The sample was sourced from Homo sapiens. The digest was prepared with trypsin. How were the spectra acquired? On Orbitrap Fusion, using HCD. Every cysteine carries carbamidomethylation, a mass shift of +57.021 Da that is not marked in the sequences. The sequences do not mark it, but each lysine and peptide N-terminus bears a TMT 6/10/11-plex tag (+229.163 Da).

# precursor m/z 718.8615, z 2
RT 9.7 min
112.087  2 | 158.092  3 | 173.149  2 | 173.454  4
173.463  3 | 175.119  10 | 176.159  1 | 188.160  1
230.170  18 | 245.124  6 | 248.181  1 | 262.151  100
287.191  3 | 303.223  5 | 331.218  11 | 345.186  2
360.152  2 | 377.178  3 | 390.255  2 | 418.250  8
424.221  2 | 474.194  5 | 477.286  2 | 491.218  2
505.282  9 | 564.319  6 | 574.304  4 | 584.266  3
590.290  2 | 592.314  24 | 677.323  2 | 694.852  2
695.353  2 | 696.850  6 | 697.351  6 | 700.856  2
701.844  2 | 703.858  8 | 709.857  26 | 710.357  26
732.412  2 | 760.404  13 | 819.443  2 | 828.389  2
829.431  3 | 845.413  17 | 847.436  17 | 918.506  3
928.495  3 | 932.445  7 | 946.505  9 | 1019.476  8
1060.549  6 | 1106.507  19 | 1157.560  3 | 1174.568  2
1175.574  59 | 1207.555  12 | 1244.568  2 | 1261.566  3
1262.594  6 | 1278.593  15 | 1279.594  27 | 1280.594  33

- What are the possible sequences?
  TSSSPASVNDSR - 99%

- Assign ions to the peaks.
  262.151 is y2; 1175.574 is b10; 710.357 is precursor-NH3(2+); 709.857 is precursor-H2O(2+); 592.314 is b4; 1106.507 is y11; 230.170 is whole tag; 847.436 is b7; 845.413 is y8; 760.404 is b6; 331.218 is b1; 175.119 is y1; 946.505 is b8; 505.282 is b3; 418.250 is b2; 1019.476 is y10; 932.445 is y9; 564.319 is a4; 245.124 is y2-NH3; 1060.549 is b9; 303.223 is a1; 474.194 is y4-NH3; 574.304 is b4-H2O; 158.092 is y1-NH3; 829.431 is b7-H2O; 928.495 is b8-H2O; 918.506 is a8; 1157.560 is b10-H2O; 584.266 is internal PASVND; 377.178 is y3; 677.323 is y6; 732.412 is a6; 819.443 is a7; 477.286 is a3; 491.218 is y4; 390.255 is a2; 360.152 is y3-NH3; 112.087 is imm(R-NH3); 828.389 is y8-NH3; 590.290 is y5

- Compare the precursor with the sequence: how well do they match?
  Theory gives m/z 718.8626; the error is then -1.5 ppm.

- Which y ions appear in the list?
  y1, y2, y3, y4, y5, y6, y8, y9, y10 and y11.

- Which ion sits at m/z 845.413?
  Assignment for m/z 845.413: y8, i.e. the last 8 residues (PASVNDSR), charge 1+.

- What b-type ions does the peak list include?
  b1, b2, b3, b4, b6, b7, b8, b9 and b10.